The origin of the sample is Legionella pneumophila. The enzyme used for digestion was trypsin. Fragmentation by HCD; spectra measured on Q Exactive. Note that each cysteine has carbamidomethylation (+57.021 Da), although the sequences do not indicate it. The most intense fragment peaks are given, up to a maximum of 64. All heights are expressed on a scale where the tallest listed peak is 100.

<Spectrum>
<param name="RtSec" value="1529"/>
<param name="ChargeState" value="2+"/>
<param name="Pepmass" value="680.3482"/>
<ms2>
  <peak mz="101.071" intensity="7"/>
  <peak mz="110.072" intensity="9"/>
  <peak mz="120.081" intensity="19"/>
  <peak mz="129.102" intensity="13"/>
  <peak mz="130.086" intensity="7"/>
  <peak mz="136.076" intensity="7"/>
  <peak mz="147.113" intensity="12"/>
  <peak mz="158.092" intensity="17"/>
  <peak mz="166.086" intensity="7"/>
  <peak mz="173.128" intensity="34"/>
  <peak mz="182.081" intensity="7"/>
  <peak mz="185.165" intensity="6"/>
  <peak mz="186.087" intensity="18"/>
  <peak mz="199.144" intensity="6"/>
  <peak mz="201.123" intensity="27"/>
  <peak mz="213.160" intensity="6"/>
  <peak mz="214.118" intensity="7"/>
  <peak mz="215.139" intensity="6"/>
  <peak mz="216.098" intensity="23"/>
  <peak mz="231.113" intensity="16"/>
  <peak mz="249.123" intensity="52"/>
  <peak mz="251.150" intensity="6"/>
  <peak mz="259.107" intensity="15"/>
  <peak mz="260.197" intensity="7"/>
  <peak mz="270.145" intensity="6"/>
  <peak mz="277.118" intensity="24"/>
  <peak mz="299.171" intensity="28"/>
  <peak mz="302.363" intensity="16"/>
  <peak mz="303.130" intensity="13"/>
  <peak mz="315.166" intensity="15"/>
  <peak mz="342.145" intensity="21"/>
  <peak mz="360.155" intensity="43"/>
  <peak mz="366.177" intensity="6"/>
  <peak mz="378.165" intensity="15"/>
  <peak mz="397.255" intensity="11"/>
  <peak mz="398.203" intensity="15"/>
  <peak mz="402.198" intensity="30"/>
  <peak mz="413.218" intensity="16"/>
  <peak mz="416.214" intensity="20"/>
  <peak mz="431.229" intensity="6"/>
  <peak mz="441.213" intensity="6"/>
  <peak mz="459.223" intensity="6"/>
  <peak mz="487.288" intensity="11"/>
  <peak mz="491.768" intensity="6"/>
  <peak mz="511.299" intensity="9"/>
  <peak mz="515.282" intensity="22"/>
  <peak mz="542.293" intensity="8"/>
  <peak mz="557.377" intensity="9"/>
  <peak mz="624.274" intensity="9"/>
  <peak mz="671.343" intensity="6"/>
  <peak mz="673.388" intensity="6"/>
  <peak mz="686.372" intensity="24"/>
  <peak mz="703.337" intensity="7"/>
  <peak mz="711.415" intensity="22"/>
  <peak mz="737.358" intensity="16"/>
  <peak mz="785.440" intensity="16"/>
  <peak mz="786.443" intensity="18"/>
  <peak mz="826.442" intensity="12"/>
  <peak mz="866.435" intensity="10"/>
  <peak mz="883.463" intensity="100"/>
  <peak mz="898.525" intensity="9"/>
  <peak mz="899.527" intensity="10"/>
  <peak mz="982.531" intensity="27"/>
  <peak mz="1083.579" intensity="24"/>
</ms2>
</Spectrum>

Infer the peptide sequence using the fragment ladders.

Precursor neutral mass is 1358.682 Da (m/z 680.3482, charge state 2+).

y ladder (C-terminus first), start = water + proton (19.018):
y1 147.113: +128.095 = K
y2 260.197: +113.084 = L/I
y3 397.255: +137.058 = H
y4 511.299: +114.044 = N
y6 711.415: +200.116 = a gap that could be L/I + S, or T + V
y7 826.442: +115.027 = D
y8 883.463: +57.021 = G
y9 982.531: +99.068 = V
y10 1083.579: +101.048 = T
Last y -> MH+ (whole peptide): 276.11 = a gap that could be E + F

b series (read from the N-terminus; start 1.007, a proton):
b2 277.118: +276.111 = a gap that could be E + F
b3 378.165: +101.047 = T

The steps fix {276.111}TVGD{200.116}NHLK, where a mass stands for residues that they leave open. I and L are not distinguished.

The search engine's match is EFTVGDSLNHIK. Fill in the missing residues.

- EF: calculated 276.111, observed 276.111
- SL: calculated 200.116, observed 200.116
Peptide mass: 1358.683 Da (calculated).

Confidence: 99%
Peak assignments: 147.113 y1; 260.197 y2; 397.255 y3; 511.299 y4; 711.415 y6; 826.442 y7; 883.463 y8; 982.531 y9; 491.768 y9^2; 1083.579 y10; 542.293 y10^2; 277.118 b2; 378.165 b3; 129.102 y1-H2O; 130.086 y1-NH3; 866.435 y8-NH3; 259.107 b2-H2O; 360.155 b3-H2O; 459.223 b4-H2O; 249.123 a2; 671.343 p-H2O^2; 173.128 internal TV-CO; 201.123 internal TV; 251.150 internal HI; 315.166 internal SLN; 110.072 immonium H; 120.081 immonium F